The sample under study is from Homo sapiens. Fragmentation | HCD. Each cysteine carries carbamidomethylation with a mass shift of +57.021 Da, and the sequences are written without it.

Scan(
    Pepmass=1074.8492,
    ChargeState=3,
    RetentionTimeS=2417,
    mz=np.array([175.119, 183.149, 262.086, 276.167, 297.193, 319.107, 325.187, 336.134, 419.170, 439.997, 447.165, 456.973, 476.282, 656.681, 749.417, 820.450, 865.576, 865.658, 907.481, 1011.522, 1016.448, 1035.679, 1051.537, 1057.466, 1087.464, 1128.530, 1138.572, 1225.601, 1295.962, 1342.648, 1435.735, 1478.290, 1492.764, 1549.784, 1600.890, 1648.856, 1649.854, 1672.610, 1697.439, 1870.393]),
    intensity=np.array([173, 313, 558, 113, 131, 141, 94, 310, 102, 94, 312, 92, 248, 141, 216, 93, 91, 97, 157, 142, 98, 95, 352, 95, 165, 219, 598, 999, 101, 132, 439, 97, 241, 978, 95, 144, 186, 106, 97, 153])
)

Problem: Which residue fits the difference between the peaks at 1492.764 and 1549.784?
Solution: Measured gap 57.020 versus residue mass 57.021: a match to glycine (G).

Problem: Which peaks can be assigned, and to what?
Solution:
m/z 175.119: y1
m/z 262.086: b2
m/z 276.167: y2
m/z 319.107: b3
m/z 325.187: int(GGPI)
m/z 419.170: a4
m/z 447.165: b4
m/z 476.282: y4
m/z 749.417: y7
m/z 820.450: y8
m/z 907.481: y9
m/z 1016.448: b10
m/z 1051.537: y11
m/z 1138.572: y12
m/z 1225.601: y13
m/z 1435.735: y15
m/z 1492.764: y16
m/z 1549.784: y17
m/z 1648.856: y18
m/z 1649.854: y18 iso1

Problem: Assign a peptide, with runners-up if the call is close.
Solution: TCGQPADKASASGSGAQVGGPISSGSSASSVTVTR - 99%

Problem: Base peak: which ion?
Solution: The peak at m/z 1225.601 is y13: the last 13 residues (SSGSSASSVTVTR), charge 1+.

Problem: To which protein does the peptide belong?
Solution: Prelamin-A/C (LMNA, P02545), residues 590 to 624.

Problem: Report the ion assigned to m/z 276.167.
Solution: Assignment for m/z 276.167: y2, i.e. the last 2 residues (TR), charge 1+.